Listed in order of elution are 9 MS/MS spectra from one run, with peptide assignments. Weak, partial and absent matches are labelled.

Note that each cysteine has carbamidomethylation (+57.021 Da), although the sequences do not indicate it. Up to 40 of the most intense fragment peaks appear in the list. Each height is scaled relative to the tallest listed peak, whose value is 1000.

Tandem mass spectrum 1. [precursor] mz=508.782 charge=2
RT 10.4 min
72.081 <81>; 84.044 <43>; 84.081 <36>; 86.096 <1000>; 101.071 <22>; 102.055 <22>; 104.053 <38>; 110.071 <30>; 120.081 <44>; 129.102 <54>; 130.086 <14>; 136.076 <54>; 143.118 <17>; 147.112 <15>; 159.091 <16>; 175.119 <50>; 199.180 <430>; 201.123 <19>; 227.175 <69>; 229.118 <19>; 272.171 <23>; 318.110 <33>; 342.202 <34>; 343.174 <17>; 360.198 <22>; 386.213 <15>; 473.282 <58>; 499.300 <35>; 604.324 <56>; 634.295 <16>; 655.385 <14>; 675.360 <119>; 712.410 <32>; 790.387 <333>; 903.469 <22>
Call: LIDAMINAR - confident
Theoretical neutral mass: 1015.5485 Da; Share of listed intensity explained: 80%; Bonds covered: 7 of 8
Peak identities: y1 (175.119) | y3 (360.198) | y4 (473.282) | y5 (604.324) | y6 (675.360) | y7 (790.387) | y8 (903.469) | b2 (227.175) | b3 (342.202) | y3-NH3 (343.174) | a2 (199.180) | internal ID-CO (201.123) | internal ID (229.118) | internal DAM (318.110) | immonium L/I (86.096) | immonium M (104.053)
Probably mixed in: MWQQSGPGGVINPR (3+, m/z 509.59): y2 (272.171) | y3 (386.213) | y4 (499.300) | y6 (655.385) | y7 (712.410)

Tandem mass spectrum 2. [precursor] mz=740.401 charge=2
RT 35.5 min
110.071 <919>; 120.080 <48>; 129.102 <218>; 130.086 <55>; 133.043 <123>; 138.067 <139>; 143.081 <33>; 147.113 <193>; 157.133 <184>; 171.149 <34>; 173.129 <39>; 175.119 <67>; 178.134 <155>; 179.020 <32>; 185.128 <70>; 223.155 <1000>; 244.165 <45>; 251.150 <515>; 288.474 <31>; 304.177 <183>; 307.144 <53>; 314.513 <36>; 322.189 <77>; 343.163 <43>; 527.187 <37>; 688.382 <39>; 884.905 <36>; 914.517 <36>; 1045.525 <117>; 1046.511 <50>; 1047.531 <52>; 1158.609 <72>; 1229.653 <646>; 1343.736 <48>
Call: HIALNENISELAR - fairly confident
Theoretical neutral mass: 1478.7841 Da; Share of listed intensity explained: 71%; Bonds covered: 4 of 12
Peak identities: y1 (175.119) | y9 (1045.525) | y10 (1158.609) | y11 (1229.653) | b2 (251.150) | b3 (322.189) | b3-H2O (304.177) | a2 (223.155) | internal IA-CO (157.133) | internal IA (185.128) | immonium H (110.071)

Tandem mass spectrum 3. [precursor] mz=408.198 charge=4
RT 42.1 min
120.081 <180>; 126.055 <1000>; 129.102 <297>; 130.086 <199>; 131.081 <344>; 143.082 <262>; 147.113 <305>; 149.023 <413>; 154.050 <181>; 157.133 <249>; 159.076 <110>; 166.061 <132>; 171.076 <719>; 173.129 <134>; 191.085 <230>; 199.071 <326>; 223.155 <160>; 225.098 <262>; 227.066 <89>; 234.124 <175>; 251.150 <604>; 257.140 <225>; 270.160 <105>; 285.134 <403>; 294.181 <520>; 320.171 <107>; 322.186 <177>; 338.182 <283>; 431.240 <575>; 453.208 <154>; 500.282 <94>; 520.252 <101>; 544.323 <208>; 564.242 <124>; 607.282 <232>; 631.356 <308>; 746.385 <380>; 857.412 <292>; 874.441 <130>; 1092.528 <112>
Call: ESALHSMQDSLHFK - confident
Theoretical neutral mass: 1628.7617 Da; Share of listed intensity explained: 44%; Bonds covered: 7 of 13
Peak identities: y1 (147.113) | y2 (294.181) | y3 (431.240) | y4 (544.323) | y5 (631.356) | y6 (746.385) | y7 (874.441) | y1-H2O (129.102) | y1-NH3 (130.086) | y7-NH3 (857.412) | b2-H2O (199.071) | b5-H2O (520.252) | b6-H2O (607.282) | internal LHS-H2O (320.171) | internal ALH (322.186) | internal LHS (338.182) | internal DSLH (453.208) | immonium F (120.081)

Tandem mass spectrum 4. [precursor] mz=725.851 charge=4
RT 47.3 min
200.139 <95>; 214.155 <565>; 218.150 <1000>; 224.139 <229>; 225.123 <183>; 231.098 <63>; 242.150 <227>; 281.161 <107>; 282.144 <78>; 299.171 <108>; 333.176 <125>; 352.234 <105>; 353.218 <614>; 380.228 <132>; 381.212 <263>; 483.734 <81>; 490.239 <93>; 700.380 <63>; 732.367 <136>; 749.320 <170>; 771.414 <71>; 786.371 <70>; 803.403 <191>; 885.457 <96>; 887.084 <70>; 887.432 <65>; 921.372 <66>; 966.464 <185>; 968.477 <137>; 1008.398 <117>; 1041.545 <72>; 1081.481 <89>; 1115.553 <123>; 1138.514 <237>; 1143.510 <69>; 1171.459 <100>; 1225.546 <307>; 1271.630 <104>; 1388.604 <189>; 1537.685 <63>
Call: QLGVFGERPIANTEYSGDYAQRDDAK - fairly confident
Theoretical neutral mass: 2899.3737 Da; Share of listed intensity explained: 70%; Bonds covered: 11 of 25
Peak identities: y2 (218.150) | y3 (333.176) | y6 (732.367) | y7 (803.403) | y8 (966.464) | y8(2+) (483.734) | y9 (1081.481) | y10 (1138.514) | y11 (1225.546) | y12 (1388.604) | y24(3+) (887.084) | b2 (242.150) | b3 (299.171) | y2-H2O (200.139) | y7-NH3 (786.371) | b2-H2O (224.139) | b2-NH3 (225.123) | b3-H2O (281.161) | b3-NH3 (282.144) | b4-H2O (380.228) | b4-NH3 (381.212) | a2 (214.155) | internal TE (231.098) | internal FGER (490.239)

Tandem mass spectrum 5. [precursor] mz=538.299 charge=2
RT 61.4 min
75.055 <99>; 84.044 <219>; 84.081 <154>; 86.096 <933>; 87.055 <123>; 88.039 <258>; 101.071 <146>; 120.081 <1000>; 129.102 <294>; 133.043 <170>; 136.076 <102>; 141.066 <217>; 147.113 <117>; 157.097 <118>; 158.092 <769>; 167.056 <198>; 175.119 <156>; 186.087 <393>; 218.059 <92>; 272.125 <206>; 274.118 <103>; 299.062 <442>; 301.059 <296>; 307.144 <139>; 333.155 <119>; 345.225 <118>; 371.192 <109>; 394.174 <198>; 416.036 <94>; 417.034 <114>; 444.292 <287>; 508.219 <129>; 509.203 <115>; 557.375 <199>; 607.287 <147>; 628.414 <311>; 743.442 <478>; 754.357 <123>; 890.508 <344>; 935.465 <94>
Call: NAFDAIVVAR - confident
Theoretical neutral mass: 1074.5822 Da; Share of listed intensity explained: 56%; Bonds covered: 7 of 9
Peak identities: y1 (175.119) | y3 (345.225) | y4 (444.292) | y5 (557.375) | y6 (628.414) | y7 (743.442) | y8 (890.508) | b2 (186.087) | b3 (333.155) | a1 (87.055) | a2 (158.092) | immonium L/I (86.096) | immonium D (88.039) | immonium F (120.081)

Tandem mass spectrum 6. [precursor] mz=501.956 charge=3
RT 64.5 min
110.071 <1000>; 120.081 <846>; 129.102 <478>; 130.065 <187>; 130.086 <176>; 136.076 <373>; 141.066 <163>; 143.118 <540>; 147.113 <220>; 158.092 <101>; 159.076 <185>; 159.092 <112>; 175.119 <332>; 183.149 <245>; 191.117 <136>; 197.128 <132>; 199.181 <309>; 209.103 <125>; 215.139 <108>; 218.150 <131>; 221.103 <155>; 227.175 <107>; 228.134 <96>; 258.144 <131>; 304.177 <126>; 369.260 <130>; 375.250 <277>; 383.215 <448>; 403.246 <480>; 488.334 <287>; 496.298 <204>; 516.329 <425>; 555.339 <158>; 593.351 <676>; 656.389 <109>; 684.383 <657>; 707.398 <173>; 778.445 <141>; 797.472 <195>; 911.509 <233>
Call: RLVWELNPIAHR - confident
Theoretical neutral mass: 1502.8470 Da; Share of listed intensity explained: 41%; Bonds covered: 8 of 11
Peak identities: y1 (175.119) | y3 (383.215) | y4 (496.298) | y5 (593.351) | y6 (707.398) | b3 (369.260) | b4 (555.339) | b5 (684.383) | b6 (797.472) | b7 (911.509) | y1-NH3 (158.092) | a5 (656.389) | immonium H (110.071) | immonium W (159.092)

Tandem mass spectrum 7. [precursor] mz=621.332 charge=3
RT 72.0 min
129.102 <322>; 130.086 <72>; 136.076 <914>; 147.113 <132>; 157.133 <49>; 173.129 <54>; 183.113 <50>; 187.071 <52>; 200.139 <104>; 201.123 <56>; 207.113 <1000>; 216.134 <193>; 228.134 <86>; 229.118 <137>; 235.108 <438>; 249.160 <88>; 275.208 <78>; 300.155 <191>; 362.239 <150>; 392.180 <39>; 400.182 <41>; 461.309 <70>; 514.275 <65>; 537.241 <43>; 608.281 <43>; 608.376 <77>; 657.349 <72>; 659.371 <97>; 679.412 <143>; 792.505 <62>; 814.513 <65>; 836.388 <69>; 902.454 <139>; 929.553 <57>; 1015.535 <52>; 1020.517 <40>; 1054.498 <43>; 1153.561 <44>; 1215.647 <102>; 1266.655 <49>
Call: AYLDALGNDHIAFVSKK - confident
Theoretical neutral mass: 1860.9734 Da; Share of listed intensity explained: 78%; Bonds covered: 10 of 16
Peak identities: y1 (147.113) | y2 (275.208) | y3 (362.239) | y4 (461.309) | y5 (608.376) | y6 (679.412) | y7 (792.505) | y8 (929.553) | y11 (1215.647) | b2 (235.108) | y1-H2O (129.102) | y1-NH3 (130.086) | a2 (207.113) | internal DA (187.071) | internal LD-CO (201.123) | internal SK (216.134) | internal LD (229.118) | internal LDA (300.155) | internal YLD (392.180) | internal LGND (400.182) | immonium Y (136.076)

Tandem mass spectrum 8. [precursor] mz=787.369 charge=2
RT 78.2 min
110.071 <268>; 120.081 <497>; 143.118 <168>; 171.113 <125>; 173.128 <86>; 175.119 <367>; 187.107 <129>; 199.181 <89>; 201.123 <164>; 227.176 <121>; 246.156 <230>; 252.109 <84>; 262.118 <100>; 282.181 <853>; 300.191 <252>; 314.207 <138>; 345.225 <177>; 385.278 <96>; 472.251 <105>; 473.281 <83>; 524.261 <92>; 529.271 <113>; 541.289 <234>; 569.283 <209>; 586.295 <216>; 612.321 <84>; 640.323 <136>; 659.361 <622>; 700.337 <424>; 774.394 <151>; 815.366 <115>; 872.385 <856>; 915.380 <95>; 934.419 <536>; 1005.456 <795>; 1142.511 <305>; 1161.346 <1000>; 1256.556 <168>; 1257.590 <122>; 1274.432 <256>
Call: GLFNHACDWQGLR - confident
Theoretical neutral mass: 1572.7256 Da; Share of listed intensity explained: 49%; Bonds covered: 10 of 12
Peak identities: y1 (175.119) | y3 (345.225) | y4 (473.281) | y5 (659.361) | y6 (774.394) | y7 (934.419) | y8 (1005.456) | y9 (1142.511) | y10 (1256.556) | b2 (171.113) | b5 (569.283) | b6 (640.323) | b8 (915.380) | a2 (143.118) | a5 (541.289) | a6 (612.321) | internal NH (252.109) | internal FN (262.118) | immonium H (110.071) | immonium F (120.081)

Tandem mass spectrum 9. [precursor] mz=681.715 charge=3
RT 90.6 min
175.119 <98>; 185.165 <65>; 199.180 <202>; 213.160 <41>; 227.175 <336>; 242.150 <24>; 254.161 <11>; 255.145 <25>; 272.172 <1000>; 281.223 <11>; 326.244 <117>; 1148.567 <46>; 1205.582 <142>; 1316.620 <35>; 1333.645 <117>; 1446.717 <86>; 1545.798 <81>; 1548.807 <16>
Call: ILVIQGPNLNMLGHRDPR - tentative
Peak identities: y1 (175.119) | y2 (272.172) | b2 (227.175) | b3 (326.244) | y2-H2O (254.161) | y2-NH3 (255.145) | a2 (199.180) | internal LV-CO (185.165) | internal LV (213.160) | internal IQ (242.150)

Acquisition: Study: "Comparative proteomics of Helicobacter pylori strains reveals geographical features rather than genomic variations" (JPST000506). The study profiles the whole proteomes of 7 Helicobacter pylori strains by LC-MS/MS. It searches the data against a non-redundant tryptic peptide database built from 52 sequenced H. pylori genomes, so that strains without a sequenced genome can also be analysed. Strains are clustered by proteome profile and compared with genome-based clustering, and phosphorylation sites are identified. Experimental condition: organism: Helicobacter pylori. Protease for the digest: trypsin.